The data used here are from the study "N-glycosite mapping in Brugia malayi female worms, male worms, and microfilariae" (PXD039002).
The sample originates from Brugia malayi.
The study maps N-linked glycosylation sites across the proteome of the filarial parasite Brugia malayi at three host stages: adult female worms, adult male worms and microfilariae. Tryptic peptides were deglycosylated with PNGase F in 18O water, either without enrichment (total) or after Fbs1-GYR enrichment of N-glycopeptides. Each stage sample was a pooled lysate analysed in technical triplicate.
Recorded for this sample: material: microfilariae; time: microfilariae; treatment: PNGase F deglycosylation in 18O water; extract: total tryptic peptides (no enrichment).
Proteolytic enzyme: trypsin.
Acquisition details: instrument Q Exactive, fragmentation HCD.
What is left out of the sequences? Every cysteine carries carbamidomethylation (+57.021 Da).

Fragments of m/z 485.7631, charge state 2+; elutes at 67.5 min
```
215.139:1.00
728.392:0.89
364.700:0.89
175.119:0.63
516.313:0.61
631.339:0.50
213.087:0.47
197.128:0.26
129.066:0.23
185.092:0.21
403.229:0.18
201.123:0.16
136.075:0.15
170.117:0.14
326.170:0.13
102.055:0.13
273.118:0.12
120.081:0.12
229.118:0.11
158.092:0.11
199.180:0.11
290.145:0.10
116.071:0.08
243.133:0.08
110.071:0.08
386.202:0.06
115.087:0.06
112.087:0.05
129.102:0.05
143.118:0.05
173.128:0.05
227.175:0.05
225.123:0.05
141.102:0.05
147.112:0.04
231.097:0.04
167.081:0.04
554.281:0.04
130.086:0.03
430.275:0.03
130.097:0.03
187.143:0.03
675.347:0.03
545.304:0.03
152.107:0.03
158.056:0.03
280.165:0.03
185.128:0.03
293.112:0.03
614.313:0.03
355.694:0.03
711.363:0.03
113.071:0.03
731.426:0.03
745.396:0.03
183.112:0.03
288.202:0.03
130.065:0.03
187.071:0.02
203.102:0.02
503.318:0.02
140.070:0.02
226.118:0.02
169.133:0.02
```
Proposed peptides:
* EIPDLLDR [99%]
Modified residues: none
Theoretical neutral mass: 969.5131 Da
Precursor error: -1.5 ppm
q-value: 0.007
Order not fixed by the main ion series: E1-I2
Ion assignments:
102.055  a1
112.087  Imm-R-17
158.092  y1-17
175.119  y1
185.092  PD-28 internal
199.180  LL-28 internal
201.123  DL-28 internal
213.087  PD internal
215.139  a2
225.123  b2-18
227.175  LL internal
229.118  DL internal
243.133  b2
273.118  y2-17
290.145  y2
326.170  IPD internal
355.694  y6-18^2
364.700  y6^2
386.202  y3-17
403.229  y3
516.313  y4
554.281  PDLLD internal
614.313  y5-17
631.339  y5
711.363  y6-17
728.392  y6